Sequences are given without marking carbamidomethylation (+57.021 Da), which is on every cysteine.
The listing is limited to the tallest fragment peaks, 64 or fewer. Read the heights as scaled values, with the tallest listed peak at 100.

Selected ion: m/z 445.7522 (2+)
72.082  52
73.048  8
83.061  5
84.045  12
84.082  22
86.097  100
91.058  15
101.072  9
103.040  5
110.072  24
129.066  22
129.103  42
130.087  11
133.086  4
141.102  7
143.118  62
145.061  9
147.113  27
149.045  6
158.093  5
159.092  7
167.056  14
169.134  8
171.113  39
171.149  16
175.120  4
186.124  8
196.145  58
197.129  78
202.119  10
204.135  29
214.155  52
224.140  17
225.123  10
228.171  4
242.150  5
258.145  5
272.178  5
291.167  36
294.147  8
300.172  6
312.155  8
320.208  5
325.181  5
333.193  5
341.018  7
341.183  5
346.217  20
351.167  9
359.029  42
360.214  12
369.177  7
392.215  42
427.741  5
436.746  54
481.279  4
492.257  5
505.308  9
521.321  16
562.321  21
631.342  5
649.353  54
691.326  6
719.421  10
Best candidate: QISGLTSGK [confident, 99%]
Molecular formula: C37H67N11O14; Explained intensity: 57%; Bond coverage: 6 of 8; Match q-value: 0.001; Source protein: Putative lipoprotein (PBR_1964, D8DWD4); Protein positions: 604-612; Specificity: one end was not made by the enzyme; Stretches of unproven order: Q1-I2, G4-L5
Assigned peaks: 147.113: y1, 204.135: y2, 291.167: y3, 392.215: y4, 562.321: y6, 649.353: y7, 325.181: y7^2, 242.150: b2, 129.103: y1-H2O, 130.087: y1-NH3, 186.124: y2-H2O, 631.342: y7-H2O, 224.140: b2-H2O, 225.123: b2-NH3, 312.155: b3-NH3, 369.177: b4-NH3, 481.279: b5-H2O, 101.072: a1, 214.155: a2, 436.746: precursor-H2O^2, 143.118: internal GL-CO, 145.061: internal SG, 171.113: internal GL, 258.145: internal ISG, 84.045: immonium Q-NH3, 84.082: immonium K-NH3, 86.097: immonium L/I

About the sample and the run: The material is from Segatella baroniae B14. Sample details: strain: B14; material: cells; medium: M2-B. The proteins underwent trypsin digestion. Spectra were recorded on Q Exactive HF using HCD fragmentation.